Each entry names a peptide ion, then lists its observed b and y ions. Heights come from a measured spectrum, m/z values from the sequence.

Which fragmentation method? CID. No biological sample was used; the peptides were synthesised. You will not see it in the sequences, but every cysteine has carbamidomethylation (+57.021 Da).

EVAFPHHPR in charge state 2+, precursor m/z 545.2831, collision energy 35
175.12 4 y1
229.12 4 b2
272.17 26 y2
273.65 10 y4²⁺
300.16 13 b3
322.17 25 y5²⁺
341.17 1 b6²⁺
395.71 13 y6²⁺
409.23 23 y3
431.23 24 y7²⁺
447.22 6 b4
458.23 1 b8²⁺
480.76 13 y8²⁺
546.29 1 y4
643.34 100 y5
681.34 7 b6
790.41 11 y6
818.39 15 b7
861.45 12 y7
915.45 2 b8
960.52 1 y8

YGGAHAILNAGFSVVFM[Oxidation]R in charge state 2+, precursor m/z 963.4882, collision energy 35
278.11 1 b3
322.15 6 y2
349.15 3 b4
449.23 1 b9²⁺
469.22 23 y3
486.21 33 b5
513.26 2 b11²⁺
515.26 1 y9²⁺
557.25 64 b6
568.29 27 y4
572.28 8 y10²⁺
630.31 4 b13²⁺
667.36 22 y5
670.33 91 b7
685.37 13 y12²⁺
729.38 2 b15²⁺
754.39 29 y6
783.41 80 b8
789.42 54 y14²⁺
824.94 10 y15²⁺
853.45 28 y16²⁺
876.43 8 b17²⁺
881.96 13 y17²⁺
897.46 33 b9
901.46 20 y7
958.48 6 y8
968.49 9 b10
1025.52 14 b11
1029.52 46 y9
1143.56 91 y10
1172.58 24 b12
1256.65 100 y11
1259.62 14 b13
1358.69 16 b14
1369.73 57 y12
1440.77 47 y13
1457.75 23 b15
1577.83 1 y14
1604.82 5 b16
1705.88 1 y16
1751.86 6 b17
1762.91 1 y17

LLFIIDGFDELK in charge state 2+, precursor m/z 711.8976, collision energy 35
227.18 15 b2
260.20 6 y2
374.24 37 b3
389.24 3 y3
412.20 1 y7²⁺
468.74 3 y8²⁺
487.33 44 b4
504.27 8 y4
525.28 1 y9²⁺
598.81 55 y10²⁺
600.41 44 b5
651.33 7 y5
655.36 25 y11²⁺
708.36 1 y6
715.44 1 b6
772.46 5 b7
823.38 96 y7
919.53 5 b8
936.47 100 y8
1034.56 2 b9
1049.55 39 y9
1163.60 10 b10
1196.62 41 y10
1276.68 14 b11

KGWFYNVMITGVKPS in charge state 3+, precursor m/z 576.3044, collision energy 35
166.10 1 y3²⁺
186.12 1 b2
203.10 20 y2
244.15 2 y5²⁺
260.14 1 b4²⁺
294.67 12 y6²⁺
331.20 10 y3
351.21 13 y7²⁺
372.20 2 b3
398.69 4 b6²⁺
416.73 11 y8²⁺
430.27 16 y4
448.23 19 b7²⁺
466.27 3 y9²⁺
487.29 100 y5
513.75 40 b8²⁺
519.27 24 b4
523.29 51 y10²⁺
570.29 1 b9²⁺
588.34 54 y6
620.81 57 b10²⁺
649.32 14 b11²⁺
678.36 1 y12²⁺
682.33 5 b5
698.86 42 b12²⁺
701.42 31 y7
762.91 32 b13²⁺
771.39 4 y13²⁺
796.38 9 b6
799.91 2 y14²⁺
832.46 9 y8
895.45 26 b7
931.53 2 y9
1026.49 29 b8
1045.57 1 y10
1139.57 7 b9
1240.62 1 b10
1297.64 1 b11
1355.70 1 y12
1396.71 7 b12

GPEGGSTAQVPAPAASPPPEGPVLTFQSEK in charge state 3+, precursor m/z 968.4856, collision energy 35
284.12 1 b3
341.15 1 b4
363.19 1 y3
370.18 1 y6²⁺
398.17 1 b5
476.26 1 y8²⁺
485.20 1 b6
491.25 1 y4
586.25 1 b7
617.82 1 y11²⁺
638.31 1 y5
657.28 2 b8
714.87 6 y13²⁺
739.36 3 y6
763.40 100 y14²⁺
785.34 4 b9
806.91 7 y15²⁺
842.43 2 y16²⁺
852.45 4 y7
884.41 23 b10
926.48 11 y18²⁺
951.51 1 y8
981.46 1 b11
1010.52 56 y20²⁺
1048.57 1 y9
1052.50 7 b12
1060.06 6 y21²⁺
1105.59 2 y10
1210.13 1 y24²⁺
1220.59 1 b14
1282.16 1 y26²⁺
1291.63 4 b15
1310.67 1 y27²⁺
1331.68 2 y12
1378.66 29 b16
1428.74 7 y13
1525.79 6 y14
1683.86 1 y16

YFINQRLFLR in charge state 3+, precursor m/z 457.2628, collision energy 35
175.12 1 y1
218.14 1 y3²⁺
288.20 1 y2
311.14 17 b2
352.73 1 y5²⁺
411.72 1 b6²⁺
416.76 1 y6²⁺
424.22 2 b3
435.27 2 y3
468.26 1 b7²⁺
473.78 15 y7²⁺
530.32 100 y8²⁺
538.27 1 b4
541.79 1 b8²⁺
548.36 1 y4
603.86 20 y9²⁺
666.32 1 b5
822.43 1 b6

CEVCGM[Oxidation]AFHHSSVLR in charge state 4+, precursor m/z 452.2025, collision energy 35
175.12 5 y1
194.14 1 y3²⁺
233.47 2 y6³⁺
279.16 2 y7³⁺
281.17 4 y5²⁺
288.20 8 y2
290.08 14 b2
328.18 6 y8³⁺
349.70 8 y6²⁺
351.86 3 y9³⁺
387.27 11 y3
389.15 10 b3
415.82 10 b10³⁺
418.23 18 y7²⁺
419.88 29 y11³⁺
444.84 11 b11³⁺
473.22 39 y12³⁺
474.30 16 y4
491.76 34 y8²⁺
506.24 71 y13³⁺
506.87 71 b13³⁺
527.28 100 y9²⁺
544.56 6 b14³⁺
549.18 8 b4
549.26 8 y14³⁺
554.70 6 b9²⁺
561.34 13 y5
600.80 11 y10²⁺
606.20 25 b5
623.23 7 b10²⁺
629.31 28 y11²⁺
666.75 1 b11²⁺
698.39 6 y6
709.33 6 y12²⁺
710.27 2 b12²⁺
753.24 4 b6
758.86 1 y13²⁺
759.80 1 b13²⁺
816.34 1 b14²⁺
824.27 3 b7
971.34 1 b8
1053.56 1 y9
1108.40 1 b9

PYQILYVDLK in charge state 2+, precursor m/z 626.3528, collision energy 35
260.20 21 y2
261.12 31 b2
375.22 20 y3
389.18 65 b3
432.27 1 y7²⁺
474.29 35 y4
496.29 3 y8²⁺
502.27 37 b4
577.83 6 y9²⁺
615.35 41 b5
637.36 67 y5
750.44 79 y6
778.41 26 b6
863.52 90 y7
877.48 16 b7
991.58 100 y8
992.51 75 b8
1105.59 16 b9
1154.65 15 y9

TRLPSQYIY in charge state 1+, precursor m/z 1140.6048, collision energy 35
371.24 11 b3
458.23 8 y3
468.29 1 b4
555.32 4 b5
586.29 7 y4
673.32 1 y5
683.38 16 b6
770.37 28 y6
846.45 32 b7
883.46 20 y7
959.53 100 b8
1039.56 12 y8

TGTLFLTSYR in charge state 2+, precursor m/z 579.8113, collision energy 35
175.12 3 y1
260.12 15 b3
320.18 2 y5²⁺
338.18 16 y2
373.21 14 b4
393.71 1 y6²⁺
425.21 37 y3
450.25 2 y7²⁺
500.78 11 y8²⁺
520.28 25 b5
526.26 68 y4
529.29 1 y9²⁺
633.36 26 b6
639.35 77 y5
734.41 12 b7
786.41 100 y6
821.44 5 b8
899.50 21 y7
984.50 2 b9
1000.55 6 y8
1057.57 1 y9

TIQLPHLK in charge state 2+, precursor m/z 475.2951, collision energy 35
147.11 1 y1
215.14 20 b2
247.66 1 y4²⁺
260.20 2 y2
304.20 5 y5²⁺
343.20 15 b3
368.23 21 y6²⁺
397.26 2 y3
402.24 1 b7²⁺
424.77 5 y7²⁺
456.28 8 b4
494.31 28 y4
553.33 1 b5
607.39 24 y5
690.39 4 b6
735.45 100 y6
803.48 6 b7

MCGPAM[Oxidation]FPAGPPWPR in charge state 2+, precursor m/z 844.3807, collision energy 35
272.17 10 y2
292.08 3 b2
349.10 3 b3
439.24 1 y8²⁺
446.15 1 b4
458.25 2 y3
512.77 1 y9²⁺
517.19 3 b5
555.30 6 y4
586.29 2 y10²⁺
652.36 37 y5
664.23 12 b6
670.33 16 y12²⁺
698.85 60 y13²⁺
709.38 34 y6
778.86 16 y14²⁺
780.42 11 y7
811.29 31 b7
877.47 100 y8
908.35 2 b8
979.38 17 b9
1024.54 51 y9
1036.40 21 b10
1133.46 3 b11
1171.57 13 y10
1230.51 1 b12
1242.61 3 y11
1339.66 9 y12
1396.68 16 y13
1416.59 23 b13
1513.64 2 b14
1556.71 1 y14

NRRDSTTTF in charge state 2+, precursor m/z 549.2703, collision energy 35
166.09 13 y1
267.13 38 y2
271.15 14 b2
271.64 100 b4²⁺
315.16 7 b5²⁺
365.68 13 b6²⁺
368.18 11 y3
416.21 19 b7²⁺
427.25 29 b3
466.73 78 b8²⁺
469.23 2 y4
492.25 15 y8²⁺
542.28 34 b4
556.26 4 y5
671.29 3 y6
730.36 1 b6
827.39 20 y7
831.41 5 b7
932.45 3 b8

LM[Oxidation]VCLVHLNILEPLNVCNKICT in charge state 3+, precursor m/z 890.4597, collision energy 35
261.13 3 b2
261.14 3 y4²⁺
280.10 15 y2
318.16 4 y5²⁺
360.20 7 b3
393.18 6 y3
398.18 7 y6²⁺
435.22 6 b7²⁺
520.23 6 b4
521.28 15 y4
548.79 18 b9²⁺
561.28 12 y9²⁺
605.33 32 b10²⁺
609.80 74 y10²⁺
633.31 15 b5
635.32 14 y5
674.32 15 y11²⁺
726.39 100 b12²⁺
730.87 29 y12²⁺
732.38 23 b6
787.41 36 y13²⁺
795.35 54 y6
831.46 75 b14²⁺
844.43 51 y14²⁺
869.44 43 b7
894.42 5 y7
900.97 7 y15²⁺
938.02 54 b16²⁺
969.50 22 y16²⁺
982.52 13 b8
1008.46 29 y8
1018.03 37 b17²⁺
1019.03 35 y17²⁺
1075.05 41 b18²⁺
1075.58 22 y18²⁺
1096.56 28 b9
1121.54 14 y9
1139.10 43 b19²⁺
1155.59 18 y19²⁺
1205.13 34 y20²⁺
1209.65 26 b10
1218.60 73 y10
1275.66 21 b21²⁺
1278.64 9 y21²⁺
1322.73 28 b11
1347.64 12 y11
1451.77 37 b12
1460.72 3 y12
1548.83 3 b13
1573.81 1 y13